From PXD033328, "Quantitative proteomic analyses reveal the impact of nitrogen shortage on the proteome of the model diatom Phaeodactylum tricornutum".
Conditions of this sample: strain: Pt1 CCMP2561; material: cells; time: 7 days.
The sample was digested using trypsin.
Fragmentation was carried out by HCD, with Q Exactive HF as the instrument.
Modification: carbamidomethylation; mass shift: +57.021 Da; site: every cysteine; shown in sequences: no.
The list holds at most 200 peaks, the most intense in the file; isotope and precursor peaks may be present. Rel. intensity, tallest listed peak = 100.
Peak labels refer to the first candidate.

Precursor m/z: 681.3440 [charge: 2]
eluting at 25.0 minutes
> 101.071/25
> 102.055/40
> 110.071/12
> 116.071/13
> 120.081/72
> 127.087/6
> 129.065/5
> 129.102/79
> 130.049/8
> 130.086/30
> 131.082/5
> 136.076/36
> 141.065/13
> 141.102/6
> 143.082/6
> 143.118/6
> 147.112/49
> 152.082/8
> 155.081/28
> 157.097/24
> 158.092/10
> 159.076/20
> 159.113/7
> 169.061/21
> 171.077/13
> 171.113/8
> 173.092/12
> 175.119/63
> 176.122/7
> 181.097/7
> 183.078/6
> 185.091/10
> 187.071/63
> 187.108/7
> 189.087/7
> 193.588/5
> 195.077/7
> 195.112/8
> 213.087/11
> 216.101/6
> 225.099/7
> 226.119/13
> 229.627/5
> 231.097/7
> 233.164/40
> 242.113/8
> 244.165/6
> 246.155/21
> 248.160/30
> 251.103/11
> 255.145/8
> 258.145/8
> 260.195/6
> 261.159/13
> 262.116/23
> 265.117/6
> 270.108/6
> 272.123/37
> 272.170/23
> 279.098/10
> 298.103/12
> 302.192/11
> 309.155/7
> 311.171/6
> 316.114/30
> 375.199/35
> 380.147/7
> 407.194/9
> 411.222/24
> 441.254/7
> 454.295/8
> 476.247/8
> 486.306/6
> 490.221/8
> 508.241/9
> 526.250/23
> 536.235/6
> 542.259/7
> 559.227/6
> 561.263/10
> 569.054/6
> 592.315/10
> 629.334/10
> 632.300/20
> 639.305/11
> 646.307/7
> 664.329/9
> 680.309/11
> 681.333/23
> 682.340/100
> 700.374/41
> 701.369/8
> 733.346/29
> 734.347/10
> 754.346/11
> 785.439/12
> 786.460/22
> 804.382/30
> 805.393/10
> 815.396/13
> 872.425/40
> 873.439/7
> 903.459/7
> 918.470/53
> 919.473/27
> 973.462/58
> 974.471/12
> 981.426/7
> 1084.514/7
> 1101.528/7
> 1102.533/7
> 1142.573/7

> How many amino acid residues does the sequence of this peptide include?
It has 13 residues.

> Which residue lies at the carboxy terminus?
Residue: arginine (R).

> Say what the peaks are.
imm(Q) = 101.071 | imm(F) = 120.081 | y1-NH3 = 158.092 | y1 = 175.119 | y1 isotope = 176.122 | a2 = 233.164 | y2-NH3 = 255.145 | b2 = 261.159 | y2 = 272.170 | y11-H2O++ = 542.259 | y6 = 629.334 | y7 = 700.374 | b7 = 733.346 | b7 isotope = 734.347 | y8 = 815.396 | y9 = 872.425 | y10 = 973.462 | y10 isotope = 974.471 | y11-NH3 = 1084.514 | y11 = 1101.528 | y11 isotope = 1102.533

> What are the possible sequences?
LFQTGN(deam)ANTAAPR (0.99)

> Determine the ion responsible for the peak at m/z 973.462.
The identity of the m/z 973.462 peak is y10: the last 10 residues (TGNANTAAPR), charge 1+.

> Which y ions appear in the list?
y1, y2, y6, y7, y8, y9, y10 and y11.